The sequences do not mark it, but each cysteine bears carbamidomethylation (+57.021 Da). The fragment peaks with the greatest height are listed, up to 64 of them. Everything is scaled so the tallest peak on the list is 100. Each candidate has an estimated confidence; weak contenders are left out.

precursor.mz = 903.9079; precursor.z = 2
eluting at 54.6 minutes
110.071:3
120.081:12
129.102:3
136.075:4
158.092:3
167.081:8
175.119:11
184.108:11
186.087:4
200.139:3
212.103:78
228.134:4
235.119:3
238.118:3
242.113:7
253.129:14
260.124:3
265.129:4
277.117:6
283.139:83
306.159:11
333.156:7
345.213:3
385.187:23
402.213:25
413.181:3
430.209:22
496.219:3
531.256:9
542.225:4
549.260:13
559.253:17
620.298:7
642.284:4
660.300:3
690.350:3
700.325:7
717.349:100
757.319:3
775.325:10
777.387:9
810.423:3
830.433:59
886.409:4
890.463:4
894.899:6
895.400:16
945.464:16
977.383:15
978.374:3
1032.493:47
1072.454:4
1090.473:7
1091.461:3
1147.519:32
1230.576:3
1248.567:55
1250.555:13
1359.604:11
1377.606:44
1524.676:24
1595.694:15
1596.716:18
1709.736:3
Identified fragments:
717.349: y6
283.139: b3
212.103: b2
830.433: y7
1248.567: y11
1032.493: y9
1377.606: y12
1147.519: y10
402.213: a4
1524.676: y13
430.209: b4
559.253: b5
945.464: y8
895.400: parent-NH3²⁺
977.383: b9
549.260: y4
120.081: immonium F
184.108: a2
306.159: y2
1359.604: y12-H2O
175.119: y1
775.325: b7
531.256: a5
333.156: internal-NAF
1090.473: b10
620.298: y5
700.325: y6-NH3
277.117: internal-FE
894.899: parent-H2O²⁺
542.225: b5-NH3
186.087: internal-NA
265.129: b3-H2O
642.284: b6-H2O
1072.454: b10-H2O
413.181: b4-NH3
158.092: y1-NH3
757.319: b7-H2O
660.300: b6
Sequence: PNAFETDSDLPAGWMR
Assignment confidence: confident, 99%
Calculated monoisotopic mass: 1805.8043 Da
Intensity explained: 83%
Bonds covered: 13 of 15
Residues the ladder does not order: P1-N2, G13-W14

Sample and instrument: Species of origin: Homo sapiens. Peptides were fragmented with HCD.